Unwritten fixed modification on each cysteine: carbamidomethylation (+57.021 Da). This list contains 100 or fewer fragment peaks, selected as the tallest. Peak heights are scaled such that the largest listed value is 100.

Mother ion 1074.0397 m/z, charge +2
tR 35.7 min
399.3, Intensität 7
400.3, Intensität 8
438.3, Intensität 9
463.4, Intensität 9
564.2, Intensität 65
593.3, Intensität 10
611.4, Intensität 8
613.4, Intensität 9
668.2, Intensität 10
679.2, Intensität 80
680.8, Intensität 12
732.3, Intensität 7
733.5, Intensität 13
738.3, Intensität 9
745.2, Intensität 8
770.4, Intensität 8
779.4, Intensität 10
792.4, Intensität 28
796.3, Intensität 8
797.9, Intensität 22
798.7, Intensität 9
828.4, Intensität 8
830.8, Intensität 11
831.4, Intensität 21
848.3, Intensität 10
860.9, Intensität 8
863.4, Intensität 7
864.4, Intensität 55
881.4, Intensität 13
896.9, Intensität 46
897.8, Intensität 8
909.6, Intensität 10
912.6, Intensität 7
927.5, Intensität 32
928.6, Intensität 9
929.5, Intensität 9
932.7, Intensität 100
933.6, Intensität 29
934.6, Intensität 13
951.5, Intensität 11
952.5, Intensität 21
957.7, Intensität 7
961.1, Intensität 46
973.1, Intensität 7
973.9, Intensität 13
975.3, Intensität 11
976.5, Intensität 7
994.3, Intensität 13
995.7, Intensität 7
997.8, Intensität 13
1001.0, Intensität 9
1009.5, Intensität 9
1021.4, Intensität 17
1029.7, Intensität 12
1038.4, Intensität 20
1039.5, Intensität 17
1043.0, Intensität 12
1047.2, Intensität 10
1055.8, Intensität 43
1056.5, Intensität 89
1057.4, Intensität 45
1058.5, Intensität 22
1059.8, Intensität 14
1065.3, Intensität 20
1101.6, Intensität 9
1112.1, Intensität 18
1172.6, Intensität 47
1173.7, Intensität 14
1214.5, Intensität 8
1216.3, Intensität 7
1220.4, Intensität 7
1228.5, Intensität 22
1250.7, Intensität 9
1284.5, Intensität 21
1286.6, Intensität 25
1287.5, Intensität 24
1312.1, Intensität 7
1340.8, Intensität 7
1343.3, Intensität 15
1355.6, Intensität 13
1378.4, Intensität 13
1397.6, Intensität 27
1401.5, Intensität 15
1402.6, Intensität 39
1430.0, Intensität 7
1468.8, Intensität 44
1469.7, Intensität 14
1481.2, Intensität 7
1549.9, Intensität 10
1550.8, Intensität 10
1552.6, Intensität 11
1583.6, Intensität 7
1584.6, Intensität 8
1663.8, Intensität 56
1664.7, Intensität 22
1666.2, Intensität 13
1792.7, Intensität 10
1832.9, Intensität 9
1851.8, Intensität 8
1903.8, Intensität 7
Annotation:
- 564.2: y5+
- 679.2: y6+ +D
- 792.4: y7+ +L
- 863.4: y8+ +A
- 1172.6: y11+ +VPL
- 1402.6: y13+ +DN[+0.9840]
- 1663.8: y15+ +NF
- 1792.7: y16+ +E
- 896.9: y16++
- 961.1: y17++ +Q
- 745.2: b6+
- 975.3: b8+ +DN[+0.9840]
- 1284.5: b11+ +VPL
- 1355.6: b12+ +A
- 1468.8: b13+ +L
- 1583.6: b14+ +D
- 1903.8: y17-NH3+
- 1851.8: b17-H2O+
- 1056.5: y10-NH3+ or b9-H2O+
- 1173.7: y11+ M+1
- 1469.7: b13+ M+1
- 1584.6: b14+ M+1
- 1664.7: y15+ M+1
Peptide: LLQENFDN[+0.9840]VPLALDTANMK, 98%
Modified residues: deamidation on N8
Explained intensity: 38%
From protein: Carbon monoxide dehydrogenase (acsE, A0A0U3EME7)

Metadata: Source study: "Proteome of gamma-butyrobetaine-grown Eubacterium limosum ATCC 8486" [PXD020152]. The sample derives from Eubacterium limosum. Experimental condition: strain: ATCC 8486; genome: CP019962.1; material: cells; treatment: gamma-butyrobetaine as growth substrate; dose: 50 mM; medium: defined anaerobic low salt medium. The protein sample was treated with trypsin for digestion. Mass spectrometer used: Orbitrap Fusion. Fragment masses are of low resolution, good to about 0.5 m/z.